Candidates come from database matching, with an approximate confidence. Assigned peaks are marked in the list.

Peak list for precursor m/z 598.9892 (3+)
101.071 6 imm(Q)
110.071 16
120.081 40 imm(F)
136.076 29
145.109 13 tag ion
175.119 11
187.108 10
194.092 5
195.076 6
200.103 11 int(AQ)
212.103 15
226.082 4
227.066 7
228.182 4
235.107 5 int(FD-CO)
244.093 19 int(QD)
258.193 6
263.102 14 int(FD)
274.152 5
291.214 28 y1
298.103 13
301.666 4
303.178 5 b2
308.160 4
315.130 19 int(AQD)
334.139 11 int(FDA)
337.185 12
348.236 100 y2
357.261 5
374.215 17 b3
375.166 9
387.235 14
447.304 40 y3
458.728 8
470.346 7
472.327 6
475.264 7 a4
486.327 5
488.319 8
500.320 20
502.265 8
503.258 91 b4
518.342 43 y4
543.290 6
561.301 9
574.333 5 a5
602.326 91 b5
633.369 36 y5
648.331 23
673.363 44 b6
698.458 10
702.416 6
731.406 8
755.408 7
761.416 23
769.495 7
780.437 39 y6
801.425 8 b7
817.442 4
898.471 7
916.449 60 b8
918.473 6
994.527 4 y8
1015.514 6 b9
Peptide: [+144.1021]-SAAEVAQDVFDAVGK[+144.1021] (prob. 0.99)
Theoretical neutral mass: 1793.9403 Da
Precursor mass error: +3.0 ppm
Bonds covered: 13 of 14
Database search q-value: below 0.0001
Source protein: Dehydrogenase/reductase SDR family member 7B (Dhrs7b, Q99J47)
Location: 266-280
Species: Mus musculus
Neutral mass: 1793.946 Da
Residues whose order the peaks leave open: S1-A2

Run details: The sample under study is from Mus musculus. Recorded for this sample: material: sperm; itraq mix: Cmtm4 knockout and wild type. Cleaved with trypsin. The instrument used was Q Exactive.